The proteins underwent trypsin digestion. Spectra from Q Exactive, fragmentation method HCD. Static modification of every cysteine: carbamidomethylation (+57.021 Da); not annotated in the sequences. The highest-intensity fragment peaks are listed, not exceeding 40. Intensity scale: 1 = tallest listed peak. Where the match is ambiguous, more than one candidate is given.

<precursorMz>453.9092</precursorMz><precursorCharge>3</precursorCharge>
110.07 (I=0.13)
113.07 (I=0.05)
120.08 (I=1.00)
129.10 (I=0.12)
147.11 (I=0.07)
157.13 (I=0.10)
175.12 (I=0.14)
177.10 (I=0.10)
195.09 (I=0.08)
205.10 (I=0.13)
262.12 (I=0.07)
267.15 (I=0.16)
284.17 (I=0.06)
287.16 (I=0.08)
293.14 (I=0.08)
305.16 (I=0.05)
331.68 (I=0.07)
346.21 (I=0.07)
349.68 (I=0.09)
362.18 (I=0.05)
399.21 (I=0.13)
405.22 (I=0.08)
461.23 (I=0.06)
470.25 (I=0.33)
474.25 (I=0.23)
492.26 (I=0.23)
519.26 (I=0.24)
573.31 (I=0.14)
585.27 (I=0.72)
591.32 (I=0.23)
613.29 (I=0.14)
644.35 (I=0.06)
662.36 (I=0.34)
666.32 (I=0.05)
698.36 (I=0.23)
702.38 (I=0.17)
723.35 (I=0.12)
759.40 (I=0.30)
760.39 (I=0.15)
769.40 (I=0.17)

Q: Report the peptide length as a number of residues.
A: Residues: 13.

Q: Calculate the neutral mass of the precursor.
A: Subtract 1.00728 from the m/z and multiply the result by 3: 1358.706 Da.

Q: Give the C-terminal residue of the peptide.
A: R, that is, arginine.

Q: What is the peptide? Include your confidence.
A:
* HGPISVAIDASHR: firm

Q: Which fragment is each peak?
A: {"175.12": "y1 +R", "399.21": "y3 +SH", "470.25": "y4 +A", "585.27": "y5 +D", "293.14": "y5++", "698.36": "y6 +I", "349.68": "y6++", "769.40": "y7 +A", "195.09": "b2 +HG", "405.22": "b4 +PI", "492.26": "b5 +S", "591.32": "b6 +V", "662.36": "b7 +A", "331.68": "b7++", "474.25": "b5-H2O", "573.31": "b6-H2O", "287.16": "b6-H2O++", "644.35": "b7-H2O", "110.07": "imm(H)"}
Likely co-fragmented peptide: FGGALDGAAK (2+), giving y1 147.11, b2 205.10, b3 262.12, y4 346.21, y5 461.23, y8 702.38, y9 759.40